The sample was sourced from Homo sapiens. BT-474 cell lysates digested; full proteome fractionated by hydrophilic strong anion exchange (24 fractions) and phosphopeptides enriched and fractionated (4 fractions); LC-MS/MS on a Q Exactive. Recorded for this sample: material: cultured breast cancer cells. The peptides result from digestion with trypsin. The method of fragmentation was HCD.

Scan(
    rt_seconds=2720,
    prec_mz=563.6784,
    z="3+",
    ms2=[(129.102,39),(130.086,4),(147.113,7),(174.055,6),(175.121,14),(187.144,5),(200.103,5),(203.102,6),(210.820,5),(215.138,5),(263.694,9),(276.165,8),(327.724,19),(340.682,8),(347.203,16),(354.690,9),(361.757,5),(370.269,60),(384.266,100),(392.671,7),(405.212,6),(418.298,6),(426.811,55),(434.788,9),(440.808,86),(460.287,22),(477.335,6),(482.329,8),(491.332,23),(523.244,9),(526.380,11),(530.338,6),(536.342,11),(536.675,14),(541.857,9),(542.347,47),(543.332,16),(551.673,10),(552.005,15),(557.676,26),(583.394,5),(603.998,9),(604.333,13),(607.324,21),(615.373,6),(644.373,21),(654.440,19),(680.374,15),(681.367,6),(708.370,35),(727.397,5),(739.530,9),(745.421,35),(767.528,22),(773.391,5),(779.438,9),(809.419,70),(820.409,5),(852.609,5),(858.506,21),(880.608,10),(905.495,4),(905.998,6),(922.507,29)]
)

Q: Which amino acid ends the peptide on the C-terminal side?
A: Residue: arginine (R).

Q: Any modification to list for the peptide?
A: Yes, the peptide bears oxidation on M11.

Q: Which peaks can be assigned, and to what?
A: 175.121 y1 | 276.165 y2 | 347.203 y3 | 460.287 y4 | 607.324 y5 | 708.370 y6 | 354.690 y6++ | 809.419 y7 | 405.212 y7++ | 922.507 y8 | 526.380 b4 | 263.694 b4++ | 654.440 b6 | 327.724 b6++ | 767.528 b7 | 384.266 b7++ | 880.608 b8 | 440.808 b8++ | 491.332 b9++ | 541.857 b10++ | 615.373 b11++ | 644.373 y6-CH4SO | 745.421 y7-CH4SO | 858.506 y8-CH4SO | 482.329 b9-H2O++ | 739.530 a7 | 852.609 a8 | 542.347 p-CH4SO+++ | 557.676 p-H2O+++ | 187.144 internal LT-CO | 203.102 internal TT | 215.138 internal LT

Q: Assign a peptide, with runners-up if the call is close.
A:
  RKLKGAILTTM(ox)LATR (99%)

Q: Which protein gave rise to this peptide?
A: Calcium/calmodulin-dependent protein kinase type II subunit beta (CAMK2B, Q13554), residues 298 to 312; the same sequence is also encoded elsewhere (other genes: 2).

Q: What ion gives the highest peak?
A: That peak, m/z 384.266, is b7++: the first 7 residues (RKLKGAI), charge 2+.

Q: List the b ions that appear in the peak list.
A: b4, b6, b7, b8, b9, b10 and b11.

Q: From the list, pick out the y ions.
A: y1, y2, y3, y4, y5, y6, y7 and y8.